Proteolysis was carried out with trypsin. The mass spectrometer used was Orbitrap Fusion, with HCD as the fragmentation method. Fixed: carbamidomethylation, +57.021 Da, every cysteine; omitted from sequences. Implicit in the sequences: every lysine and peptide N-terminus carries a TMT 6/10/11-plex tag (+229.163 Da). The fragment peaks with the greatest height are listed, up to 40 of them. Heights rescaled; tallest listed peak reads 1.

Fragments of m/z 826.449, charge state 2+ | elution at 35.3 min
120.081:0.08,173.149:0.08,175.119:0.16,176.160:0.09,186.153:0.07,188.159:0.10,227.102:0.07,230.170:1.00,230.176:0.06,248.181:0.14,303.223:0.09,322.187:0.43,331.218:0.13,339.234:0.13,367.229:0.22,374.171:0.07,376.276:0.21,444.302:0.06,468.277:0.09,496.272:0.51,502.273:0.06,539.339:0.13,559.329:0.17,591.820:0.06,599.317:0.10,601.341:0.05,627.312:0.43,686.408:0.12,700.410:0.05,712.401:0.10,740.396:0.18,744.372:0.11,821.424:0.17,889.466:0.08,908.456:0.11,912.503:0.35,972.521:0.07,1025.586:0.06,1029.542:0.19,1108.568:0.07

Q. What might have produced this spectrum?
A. HEMLPEFYK (confident)

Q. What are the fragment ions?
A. 120.081 immonium F | 227.102 int PE | 230.170 intact tag | 339.234 a1 | 367.229 b1 | 374.171 int EML | 376.276 y1 | 468.277 a2 | 496.272 b2 | 539.339 y2 | 599.317 a3 | 627.312 b3 | 686.408 y3 | 712.401 a4 | 740.396 b4 | 912.503 y5 | 1025.586 y6

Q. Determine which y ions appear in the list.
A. y1, y2, y3, y5 and y6.

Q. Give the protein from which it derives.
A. Cullin-associated NEDD8-dissociated protein 1 (Cand1, P97536), residues 365 to 373.

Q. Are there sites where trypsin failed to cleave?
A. Zero missed sites.